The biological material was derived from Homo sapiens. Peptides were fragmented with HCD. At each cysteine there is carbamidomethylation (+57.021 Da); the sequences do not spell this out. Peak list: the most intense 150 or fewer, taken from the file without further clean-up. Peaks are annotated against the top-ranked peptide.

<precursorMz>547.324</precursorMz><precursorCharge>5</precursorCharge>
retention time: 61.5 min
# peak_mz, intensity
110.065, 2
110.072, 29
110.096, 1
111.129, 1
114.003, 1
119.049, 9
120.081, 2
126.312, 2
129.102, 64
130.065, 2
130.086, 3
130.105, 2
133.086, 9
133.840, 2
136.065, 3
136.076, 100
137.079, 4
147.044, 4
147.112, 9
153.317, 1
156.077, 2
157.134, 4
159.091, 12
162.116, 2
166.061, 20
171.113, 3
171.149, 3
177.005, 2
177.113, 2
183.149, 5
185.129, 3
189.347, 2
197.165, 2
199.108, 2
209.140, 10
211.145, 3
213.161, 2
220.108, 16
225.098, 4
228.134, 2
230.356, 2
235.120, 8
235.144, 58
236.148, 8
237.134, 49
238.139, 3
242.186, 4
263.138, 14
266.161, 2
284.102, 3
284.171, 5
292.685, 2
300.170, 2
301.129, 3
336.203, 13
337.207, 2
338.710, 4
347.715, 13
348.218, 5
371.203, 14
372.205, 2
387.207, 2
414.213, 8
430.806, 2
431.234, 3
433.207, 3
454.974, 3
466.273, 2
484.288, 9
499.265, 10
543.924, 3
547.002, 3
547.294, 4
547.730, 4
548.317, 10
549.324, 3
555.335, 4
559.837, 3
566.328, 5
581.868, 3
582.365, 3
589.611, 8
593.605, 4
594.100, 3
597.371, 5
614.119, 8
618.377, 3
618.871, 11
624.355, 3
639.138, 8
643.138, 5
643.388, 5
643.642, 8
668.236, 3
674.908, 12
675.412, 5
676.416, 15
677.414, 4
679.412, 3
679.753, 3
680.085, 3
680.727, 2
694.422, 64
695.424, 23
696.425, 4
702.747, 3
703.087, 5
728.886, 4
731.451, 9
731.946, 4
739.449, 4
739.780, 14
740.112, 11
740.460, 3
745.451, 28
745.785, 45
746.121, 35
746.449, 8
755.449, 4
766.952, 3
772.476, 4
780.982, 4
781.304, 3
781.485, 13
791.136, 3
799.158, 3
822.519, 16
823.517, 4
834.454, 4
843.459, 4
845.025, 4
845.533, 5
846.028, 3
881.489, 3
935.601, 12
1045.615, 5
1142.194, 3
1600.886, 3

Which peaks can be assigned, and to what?
H immonium at 110.072, F immonium at 120.081, y1-H2O at 129.102, y1-NH3 at 130.086, y1-H2O M+1 at 130.105, Y immonium at 136.076, Y immonium M+1 at 137.079, y1 at 147.112, W immonium at 159.091, PT-CO internal at 171.113, PL-CO internal at 183.149, PT internal at 199.108, VH-CO internal at 209.140, PL internal at 211.145, VL internal at 213.161, SH internal at 225.098, NI internal at 228.134, HP internal at 235.120, a2 at 235.144, a2 M+1 at 236.148, VH internal at 237.134, VH internal M+1 at 238.139, IK internal at 242.186, b2 at 263.138, y2-H2O at 266.161, y2 at 284.171, LW internal at 300.170, WN internal at 301.129, VVH internal at 336.203, VVH internal M+1 at 337.207, y6-H2O++ at 338.710, y6++ at 347.715, y6++ M+1 at 348.218, y3 at 371.203, y3 M+1 at 372.205, LWN internal at 414.213, PTSF internal at 433.207, y4-H2O at 466.273, y4 at 484.288, b4 at 499.265, p-NH3^5 at 543.924, PLISH internal at 548.317, PLISH internal M+1 at 549.324, y10++ at 581.868, y10++ M+1 at 582.365, y5 at 597.371, y11++ at 674.908, y11++ M+1 at 675.412, y6-H2O at 676.416, y6-H2O M+1 at 677.414, y17+++ at 679.412, y17+++ M+1 at 679.753, y17+++ M+2 at 680.085, y6 at 694.422, y6 M+1 at 695.424, y6 M+2 at 696.425, y12++ at 731.451, y12++ M+1 at 731.946, y19+++ at 745.451, y19+++ M+1 at 745.785, y19+++ M+2 at 746.121, y19+++ M+3 at 746.449, y13-NH3++ at 772.476, y13++ at 780.982, y20+++ at 791.136, y7 at 822.519, y7 M+1 at 823.517, b14-NH3++ at 834.454, y14++ at 845.025, y14++ M+1 at 845.533, y14++ M+2 at 846.028, y8 at 935.601

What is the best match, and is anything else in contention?
YVVHPTSFIKVLWNILKPLISHK
Estimated probability: 99%
Also possible: none

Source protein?
Rho GTPase-activating protein 8 (ARHGAP8, P85298), residues 140 to 162.